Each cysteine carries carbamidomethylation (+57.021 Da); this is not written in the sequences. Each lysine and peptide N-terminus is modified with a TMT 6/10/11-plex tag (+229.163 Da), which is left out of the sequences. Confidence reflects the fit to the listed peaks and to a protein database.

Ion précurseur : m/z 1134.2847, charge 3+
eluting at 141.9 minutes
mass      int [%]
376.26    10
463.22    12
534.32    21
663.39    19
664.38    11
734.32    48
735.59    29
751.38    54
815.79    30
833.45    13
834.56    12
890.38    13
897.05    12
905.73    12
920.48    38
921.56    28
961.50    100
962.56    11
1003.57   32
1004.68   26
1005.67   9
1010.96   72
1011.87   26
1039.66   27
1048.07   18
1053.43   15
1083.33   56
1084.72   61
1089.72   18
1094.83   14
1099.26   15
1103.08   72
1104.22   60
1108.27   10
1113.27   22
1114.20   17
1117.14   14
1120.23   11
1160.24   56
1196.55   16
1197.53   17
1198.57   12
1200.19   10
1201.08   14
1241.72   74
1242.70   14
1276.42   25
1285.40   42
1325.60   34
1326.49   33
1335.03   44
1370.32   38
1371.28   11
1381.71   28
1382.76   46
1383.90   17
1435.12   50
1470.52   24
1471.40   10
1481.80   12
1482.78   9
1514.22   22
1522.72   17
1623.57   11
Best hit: EYRVILPVSVDEYQVGQLYSVAEASK
Confidence in the match: almost certain
Modified residues: only the fixed ones; Error: -0.3 ppm; Explained intensity: 36%; Backbone bonds with an ion: 14 of 25; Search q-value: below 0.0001; Protein: Phosphatidylinositol transfer protein alpha isoform (Pitpna, P53810); Position in protein: 6-31; Taxon: Mus musculus; Residues the ladder does not order: E1-I5, P7-D11, E12-Y13, G16-Q17, L18-Y19
Fragment matches:
376.26,y1+
463.22,y2+
534.32,y3+
663.39,y4+
664.38,y4+ isotope
734.32,y5+
751.38,b11++
833.45,y6+
890.38,b5+
897.05,b13++
920.48,y7+
921.56,y7+ isotope
961.50,b14++
1003.57,b6+
1004.68,b6+ isotope
1010.96,b15++
1103.08,b17++
1196.55,y9+
1381.71,y11+

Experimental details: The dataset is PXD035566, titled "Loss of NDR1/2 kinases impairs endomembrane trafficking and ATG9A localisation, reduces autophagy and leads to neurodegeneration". The sample derives from Mus musculus. Sample details: strain: C57BL/6J background; material: hippocampus; time: postnatal day 20; extract: total proteome (phospho-enrichment flow-through), high-pH reversed-phase fraction; tmt mix: 5 control and 5 Ndr1/2 double knockout hippocampi; fraction: high-pH fraction 4. The enzyme used for digestion was trypsin. The fragmentation method was CID, and the measurements were made on Orbitrap Eclipse. Fragments were measured at unit resolution, so match them within 0.5 m/z.